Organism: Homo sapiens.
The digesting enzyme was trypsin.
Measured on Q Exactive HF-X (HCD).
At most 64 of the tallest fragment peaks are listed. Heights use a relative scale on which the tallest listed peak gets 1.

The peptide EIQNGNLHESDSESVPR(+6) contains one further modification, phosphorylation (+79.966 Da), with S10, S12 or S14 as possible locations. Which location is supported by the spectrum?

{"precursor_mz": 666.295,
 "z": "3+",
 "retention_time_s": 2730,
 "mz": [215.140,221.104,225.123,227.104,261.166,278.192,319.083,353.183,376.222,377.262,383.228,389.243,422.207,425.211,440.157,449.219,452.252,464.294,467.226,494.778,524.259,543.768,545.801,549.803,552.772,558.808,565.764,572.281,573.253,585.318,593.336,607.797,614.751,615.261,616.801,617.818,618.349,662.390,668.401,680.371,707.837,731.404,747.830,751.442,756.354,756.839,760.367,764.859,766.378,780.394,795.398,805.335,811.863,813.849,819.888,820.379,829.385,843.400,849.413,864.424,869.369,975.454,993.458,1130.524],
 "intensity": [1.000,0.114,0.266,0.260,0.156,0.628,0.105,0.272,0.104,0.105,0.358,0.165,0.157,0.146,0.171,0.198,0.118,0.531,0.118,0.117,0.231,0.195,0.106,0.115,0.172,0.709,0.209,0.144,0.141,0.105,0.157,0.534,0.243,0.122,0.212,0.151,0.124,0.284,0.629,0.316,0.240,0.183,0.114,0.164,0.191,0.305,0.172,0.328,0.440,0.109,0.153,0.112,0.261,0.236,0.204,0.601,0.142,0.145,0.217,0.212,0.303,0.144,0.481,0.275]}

The modification is assigned to S10: EIQNGNLHES(ph)DSESVPR(+6). Placement on S10 fits y6 at 680.371 and y7 at 795.398; placement on S12 does not. On the basis of y4 at 464.294, y5 at 593.336 and y6 at 680.371, the site that fits is S10, not S14.

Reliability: very strong, 99%
Fragment annotation:
  215.140 a2
  225.123 b2-H2O
  261.166 y2-NH3
  278.192 y2
  353.183 b3-H2O
  377.262 y3
  464.294 y4
  467.226 b4-H2O
  565.764 y10-H3PO4++
  593.336 y5
  614.751 y10++
  680.371 y6
  707.837 y13-H3PO4++
  764.859 y14-H3PO4++
  795.398 y7
  805.335 y14-NH3++
  813.849 y14++
  864.424 y8-H3PO4
  869.369 y15-NH3++
  993.458 y9-H3PO4
  1130.524 y10-H3PO4